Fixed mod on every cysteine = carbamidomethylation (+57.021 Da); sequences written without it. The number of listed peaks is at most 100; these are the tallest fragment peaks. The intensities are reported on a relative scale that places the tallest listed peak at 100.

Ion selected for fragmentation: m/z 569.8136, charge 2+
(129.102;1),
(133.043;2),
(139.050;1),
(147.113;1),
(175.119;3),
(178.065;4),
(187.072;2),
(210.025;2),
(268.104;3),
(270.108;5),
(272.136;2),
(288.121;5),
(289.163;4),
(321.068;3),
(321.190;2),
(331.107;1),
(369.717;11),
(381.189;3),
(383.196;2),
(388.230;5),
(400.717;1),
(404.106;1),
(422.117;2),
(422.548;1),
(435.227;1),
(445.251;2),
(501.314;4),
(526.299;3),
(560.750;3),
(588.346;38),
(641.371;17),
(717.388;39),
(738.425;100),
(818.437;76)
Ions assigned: y_1 (175.12), b_2 (187.07), b_3-H2O (270.11), y_2-NH3 (272.14), b_3 (288.12), y_2 (289.16), y_6++ (321.19), y_7++ (369.72), b_4-H2O (383.20), y_3 (388.23), y_4 (445.25), y_6 (641.37), y_7 (738.43)
Peptide: GETLPPVGVNR (confidence 99%)
PTMs: none | Chemical formula: C49H83N15O16 | Error: -1.4 ppm | Cleavages seen: 8 of 10 | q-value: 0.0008 | Order not shown by the fragments: G1-E2, P6-V7

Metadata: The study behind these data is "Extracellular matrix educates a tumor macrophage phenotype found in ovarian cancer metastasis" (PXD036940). Taxonomy: Homo sapiens. Recorded for this sample: clinical group: ovarian cancer metastasis; extract: ECM enrichment, urea solubilization, trypsin digest. Peptides were produced with trypsin as the protease. Instrument = Q Exactive.